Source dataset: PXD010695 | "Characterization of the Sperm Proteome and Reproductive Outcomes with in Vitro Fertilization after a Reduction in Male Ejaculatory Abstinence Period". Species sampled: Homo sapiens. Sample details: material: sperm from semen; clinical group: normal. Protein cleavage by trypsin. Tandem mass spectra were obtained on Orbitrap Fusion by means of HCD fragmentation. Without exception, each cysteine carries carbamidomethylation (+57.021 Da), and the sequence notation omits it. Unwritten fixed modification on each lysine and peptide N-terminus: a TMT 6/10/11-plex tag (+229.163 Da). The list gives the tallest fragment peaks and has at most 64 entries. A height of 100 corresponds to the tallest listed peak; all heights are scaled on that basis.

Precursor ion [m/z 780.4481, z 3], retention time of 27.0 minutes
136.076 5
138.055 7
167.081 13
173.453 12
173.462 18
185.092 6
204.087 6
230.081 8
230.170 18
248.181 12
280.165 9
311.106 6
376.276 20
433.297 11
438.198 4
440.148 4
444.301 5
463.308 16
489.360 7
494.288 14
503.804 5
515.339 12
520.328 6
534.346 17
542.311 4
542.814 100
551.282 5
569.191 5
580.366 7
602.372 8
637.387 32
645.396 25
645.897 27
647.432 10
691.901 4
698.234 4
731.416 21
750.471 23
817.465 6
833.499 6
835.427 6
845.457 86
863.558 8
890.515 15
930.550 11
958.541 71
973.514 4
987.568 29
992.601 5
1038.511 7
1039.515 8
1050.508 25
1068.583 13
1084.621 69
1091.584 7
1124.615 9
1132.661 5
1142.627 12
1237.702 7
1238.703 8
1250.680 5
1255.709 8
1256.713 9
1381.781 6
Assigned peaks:
- 376.276: y(1) +K
- 463.308: y(2) +S
- 534.346: y(3) +A
- 647.432: y(4) +L
- 833.499: y(6) +GE
- 890.515: y(7) +G
- 987.568: y(8) +P
- 494.288: y(8)²⁺
- 1084.621: y(9) +P
- 542.814: y(9)²⁺
- 1381.781: y(12) +PSL
- 444.301: b(2) +TL
- 515.339: b(3) +A
- 602.372: b(4) +S
- 731.416: b(5) +E
- 845.457: b(6) +N
- 958.541: b(7) +I
- 1142.627: b(9) +PS
- 1255.709: b(10) +L
- 1124.615: b(9)-H2O
- 1237.702: b(10)-H2O
- 817.465: a(6)
- 930.550: a(7)
- 167.081: int. PS-H2O
- 185.092: int. PS
- 438.198: int. PPGGE
- 551.282: int. PPGGEL
- 230.170: intact tag
- 1238.703: b(10)-H2O 13C
- 1256.713: b(10) 13C
Best candidate: TLASENIPSLPPGGELASK
Match confidence: 0.99
Precursor mass error: +3.2 ppm | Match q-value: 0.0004 | Protein match: Protein phosphatase 1A (PPM1A, P35813) | Taxon: Homo sapiens | Observed mass: 2338.322 Da | Order taken from the database: T1-L2, P8-S9, G14-E15